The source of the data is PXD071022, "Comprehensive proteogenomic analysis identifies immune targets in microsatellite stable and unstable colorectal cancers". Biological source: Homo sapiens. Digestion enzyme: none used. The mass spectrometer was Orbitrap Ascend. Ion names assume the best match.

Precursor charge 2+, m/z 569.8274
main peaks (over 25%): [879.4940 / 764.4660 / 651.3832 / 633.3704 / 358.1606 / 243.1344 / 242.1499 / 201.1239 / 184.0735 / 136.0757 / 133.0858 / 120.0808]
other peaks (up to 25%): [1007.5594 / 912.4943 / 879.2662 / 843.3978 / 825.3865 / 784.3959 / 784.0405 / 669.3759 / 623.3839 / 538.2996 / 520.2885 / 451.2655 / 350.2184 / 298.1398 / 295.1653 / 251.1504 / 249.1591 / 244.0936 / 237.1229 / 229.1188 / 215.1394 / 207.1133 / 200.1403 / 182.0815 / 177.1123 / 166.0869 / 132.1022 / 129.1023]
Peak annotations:
132.1022 y1
251.1504 b2
350.2184 b3
451.2655 b4
538.2996 b5
651.3832 b6
764.4660 b7
879.4940 b8
1007.5594 b9
242.1499 y2-H2O
243.1344 y2-NH3
358.1606 y3-NH3
520.2885 b5-H2O
633.3704 b6-H2O
623.3839 a6
Plausible peptides:
1) LHVTSLLDQL (prob. 99%)
PTMs: none
Elemental formula: C51H87N13O16
Theoretical neutral mass: 1137.6394 Da
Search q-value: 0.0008
Protein's organism: Homo sapiens
Precursor neutral mass: 1137.640 Da